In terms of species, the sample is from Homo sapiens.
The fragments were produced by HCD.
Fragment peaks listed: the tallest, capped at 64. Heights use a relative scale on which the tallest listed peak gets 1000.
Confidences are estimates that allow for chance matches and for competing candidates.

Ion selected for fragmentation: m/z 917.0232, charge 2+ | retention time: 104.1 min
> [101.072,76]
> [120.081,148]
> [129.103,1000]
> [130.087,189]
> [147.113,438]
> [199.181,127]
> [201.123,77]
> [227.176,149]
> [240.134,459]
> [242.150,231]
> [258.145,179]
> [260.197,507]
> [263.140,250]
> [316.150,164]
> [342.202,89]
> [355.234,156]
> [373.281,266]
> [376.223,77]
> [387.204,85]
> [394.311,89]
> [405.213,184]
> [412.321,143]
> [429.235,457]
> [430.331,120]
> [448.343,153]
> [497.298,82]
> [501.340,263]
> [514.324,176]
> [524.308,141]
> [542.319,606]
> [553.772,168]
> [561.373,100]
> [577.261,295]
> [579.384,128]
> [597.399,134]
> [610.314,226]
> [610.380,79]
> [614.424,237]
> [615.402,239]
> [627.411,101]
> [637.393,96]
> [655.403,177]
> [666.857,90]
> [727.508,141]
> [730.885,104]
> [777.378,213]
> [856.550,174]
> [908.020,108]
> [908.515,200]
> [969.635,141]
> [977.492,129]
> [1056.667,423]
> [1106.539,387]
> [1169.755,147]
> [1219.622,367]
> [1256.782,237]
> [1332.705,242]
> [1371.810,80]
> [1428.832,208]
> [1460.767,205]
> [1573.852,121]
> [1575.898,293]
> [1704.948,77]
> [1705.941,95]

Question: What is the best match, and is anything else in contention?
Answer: KEFGDSLSLEILQIIK
Confidence: 99%
Not ruled out: none in contention

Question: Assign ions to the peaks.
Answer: 147.113 is y1 +K | 260.197 is y2 +I | 373.281 is y3 +I | 501.340 is y4 +Q | 614.424 is y5 +L | 727.508 is y6 +I | 856.550 is y7 +E | 969.635 is y8 +L | 1056.667 is y9 +S | 1169.755 is y10 +L | 1256.782 is y11 +S | 1371.810 is y12 +D | 1428.832 is y13 +G | 1575.898 is y14 +F | 1704.948 is y15 +E | 258.145 is b2 +KE | 405.213 is b3 +F | 577.261 is b5 +GD | 777.378 is b7 +SL | 977.492 is b9 +SL | 1106.539 is b10 +E | 553.772 is b10++ | 1219.622 is b11 +I | 610.314 is b11++ | 1332.705 is b12 +L | 666.857 is b12++ | 1460.767 is b13 +Q | 730.885 is b13++ | 1573.852 is b14 +I | 129.103 is y1-H2O | 130.087 is y1-NH3 | 597.399 is y5-NH3 | 240.134 is b2-H2O | 387.204 is b3-H2O | 908.020 is precursor-H2O++ | 908.515 is precursor-NH3++ | 199.181 is internal-IL-CO | 201.123 is internal-SL | 227.176 is internal-IL | 242.150 is internal-LQ | 316.150 is internal-DSL | 355.234 is internal-ILQ | 101.072 is immonium Q | 120.081 is immonium F | 1705.941 is y15 13C

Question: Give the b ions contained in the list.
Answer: b2, b3, b5, b7, b9, b10, b11, b12, b13 and b14.